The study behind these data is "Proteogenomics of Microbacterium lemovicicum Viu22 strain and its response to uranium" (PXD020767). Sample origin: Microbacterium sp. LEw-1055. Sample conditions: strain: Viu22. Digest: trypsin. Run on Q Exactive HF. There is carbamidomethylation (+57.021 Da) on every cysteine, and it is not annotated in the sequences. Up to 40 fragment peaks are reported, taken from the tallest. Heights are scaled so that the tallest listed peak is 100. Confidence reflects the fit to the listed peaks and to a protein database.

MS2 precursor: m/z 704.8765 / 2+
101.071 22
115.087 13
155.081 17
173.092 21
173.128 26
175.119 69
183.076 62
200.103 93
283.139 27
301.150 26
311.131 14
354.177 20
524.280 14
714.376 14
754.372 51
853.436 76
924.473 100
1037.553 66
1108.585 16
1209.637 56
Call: AQTALAVTETTFR
Certainty: almost certain
PTMs: none | Calculated monoisotopic mass: 1407.7358 Da | Precursor error: +1.9 ppm | Backbone bonds with an ion: 8 of 12 | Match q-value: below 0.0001 | Residues whose order the peaks leave open: A1-Q2, T8-E9, T10-F12
Fragment assignments:
101.071: immonium Q
155.081: internal-TA-H2O
173.092: internal-TA
175.119: y1
183.076: b2-NH3
200.103: b2
283.139: b3-H2O
301.150: b3
354.177: b4-H2O
524.280: y4
754.372: y6
853.436: y7
924.473: y8
1037.553: y9
1108.585: y10
1209.637: y11